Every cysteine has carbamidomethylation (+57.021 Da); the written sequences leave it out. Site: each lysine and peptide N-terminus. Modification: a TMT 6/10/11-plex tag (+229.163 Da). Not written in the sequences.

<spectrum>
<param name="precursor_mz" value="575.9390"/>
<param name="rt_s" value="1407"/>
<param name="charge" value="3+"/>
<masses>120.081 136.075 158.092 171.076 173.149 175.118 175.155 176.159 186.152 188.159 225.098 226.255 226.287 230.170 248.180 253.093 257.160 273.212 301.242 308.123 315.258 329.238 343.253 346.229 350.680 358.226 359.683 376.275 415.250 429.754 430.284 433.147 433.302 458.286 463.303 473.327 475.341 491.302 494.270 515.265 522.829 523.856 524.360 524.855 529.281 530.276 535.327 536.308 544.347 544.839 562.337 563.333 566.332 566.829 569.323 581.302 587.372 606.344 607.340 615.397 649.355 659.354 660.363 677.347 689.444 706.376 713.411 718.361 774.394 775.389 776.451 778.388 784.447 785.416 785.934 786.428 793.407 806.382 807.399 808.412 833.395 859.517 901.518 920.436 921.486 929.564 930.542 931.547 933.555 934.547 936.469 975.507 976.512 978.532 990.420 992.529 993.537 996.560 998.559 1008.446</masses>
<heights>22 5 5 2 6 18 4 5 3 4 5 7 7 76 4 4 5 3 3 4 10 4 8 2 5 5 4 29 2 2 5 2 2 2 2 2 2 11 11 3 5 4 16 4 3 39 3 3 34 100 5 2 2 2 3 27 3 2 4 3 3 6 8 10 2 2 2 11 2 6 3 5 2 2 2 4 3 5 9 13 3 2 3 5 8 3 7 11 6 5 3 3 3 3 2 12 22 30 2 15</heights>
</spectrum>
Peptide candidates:
- QGDFESDHSGYVR [99%]
Modified residues: only the fixed ones; Elemental formula: C71[13C]4H109N20[15N]O26; Theoretical neutral mass: 1724.7957 Da; Error: -0.3 ppm; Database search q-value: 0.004; Neutral mass: 1724.795 Da; Stretches of unproven order: G10-V12
Ion assignments: 120.081 [Imm-F], 136.075 [Imm-Y], 158.092 [y1-17], 175.118 [y1], 230.170 [intact tag], 257.160 [y2-17], 308.123 [int SGY], 350.680 [y6-18^2], 358.226 [b1], 359.683 [y6^2], 415.250 [b2], 494.270 [y4], 530.276 [b3], 581.302 [y5], 677.347 [b4], 718.361 [y6], 778.388 [a5], 806.382 [b5], 833.395 [y7], 990.420 [b7-18], 1008.446 [b7]

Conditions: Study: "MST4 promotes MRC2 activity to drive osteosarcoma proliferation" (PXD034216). Taxon: Homo sapiens. The sample: strain: SaOS-2; material: osteosarcoma cells; tmt mix: MST4 overexpression and empty vector control, three replicates each. Protein digestion was performed with trypsin. These are HCD spectra acquired on Orbitrap Fusion.